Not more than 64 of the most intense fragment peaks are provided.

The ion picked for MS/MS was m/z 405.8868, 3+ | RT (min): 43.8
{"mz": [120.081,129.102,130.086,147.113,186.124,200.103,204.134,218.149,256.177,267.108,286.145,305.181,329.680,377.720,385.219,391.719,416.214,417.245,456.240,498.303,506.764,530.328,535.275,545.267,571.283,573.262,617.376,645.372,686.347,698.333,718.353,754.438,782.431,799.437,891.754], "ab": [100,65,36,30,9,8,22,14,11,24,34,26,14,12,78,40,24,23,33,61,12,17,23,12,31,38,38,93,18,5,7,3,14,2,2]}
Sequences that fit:
1) RVEIFHETGK [99%]
Modified residues: none | Backbone bonds with an ion: 8 of 9 | Organism: Homo sapiens | Order taken from the database: R1-V2
Matched peaks:
b2-NH3 2+ 120.081
y1-H2O 129.102
y1-NH3 130.086
y1 147.113
y2-H2O 186.124
y2 204.134
b2 256.177
int HE 267.108
y5 2+ 286.145
y3 305.181
b3 385.219
b6 2+ 391.719
y4-H2O 416.214
b7 2+ 456.240
b4 498.303
b8 2+ 506.764
b9 2+ 535.275
y5 571.283
a5 617.376
b5 645.372
y6 718.353
a6 754.438
b6 782.431

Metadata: The sample was prepared from Homo sapiens. Sample details: strain: MDA-MB-231; material: cell lysate; extract: RNA pull-down with biotinylated antisense probe, on-bead tryptic digest. The peptides come from proteins digested with trypsin. Recorded with HCD fragmentation (instrument: Orbitrap Exploris 480).